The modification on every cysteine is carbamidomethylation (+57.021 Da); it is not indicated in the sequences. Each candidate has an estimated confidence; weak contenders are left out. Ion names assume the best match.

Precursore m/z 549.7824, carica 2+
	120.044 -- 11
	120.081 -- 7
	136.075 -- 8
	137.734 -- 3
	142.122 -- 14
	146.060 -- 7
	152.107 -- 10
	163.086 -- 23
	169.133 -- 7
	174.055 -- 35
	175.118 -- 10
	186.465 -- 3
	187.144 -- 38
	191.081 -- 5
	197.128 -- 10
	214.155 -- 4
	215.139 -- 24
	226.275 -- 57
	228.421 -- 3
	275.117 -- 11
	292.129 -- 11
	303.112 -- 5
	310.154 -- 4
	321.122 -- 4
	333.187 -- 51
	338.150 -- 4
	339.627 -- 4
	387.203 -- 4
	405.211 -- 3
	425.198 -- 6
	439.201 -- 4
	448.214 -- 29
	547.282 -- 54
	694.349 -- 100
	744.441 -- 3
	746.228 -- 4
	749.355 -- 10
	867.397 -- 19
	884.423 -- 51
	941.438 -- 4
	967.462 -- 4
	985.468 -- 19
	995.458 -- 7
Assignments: 120.081 -> imm F | 175.118 -> y1 | 187.144 -> a2 | 197.128 -> b2-H2O | 215.139 -> b2 | 292.129 -> int TW[Trp->Kynurenin] | 310.154 -> int W[Trp->Kynurenin]F-CO | 333.187 -> y3 | 338.150 -> int W[Trp->Kynurenin]F | 387.203 -> b3-H2O | 405.211 -> b3 | 448.214 -> y4 | 547.282 -> y5 | 694.349 -> y6 | 867.397 -> y7-NH3 | 884.423 -> y7 | 967.462 -> y8-H2O | 985.468 -> y8
Interpretation: LTW[Trp->Kynurenin]FVDTGR - 0.90
Modified residues: oxidation to kynurenine on W3
Chemical formula: C50H75N13O15
Precursor mass error: -0.3 ppm
Intensity explained: 64%
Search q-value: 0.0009
From protein: glutamate--tRNA ligase (CHLRE_11g467547v5, A8JF35)
Location: 480-488

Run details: Organisms in this study: Synechocystis sp. PCC 6803 and Chlamydomonas reinhardtii. Recorded for this sample: extract: co-immunoprecipitation eluate, in-gel trypsin digest. Digestion enzyme: trypsin. Method used for fragmentation: HCD.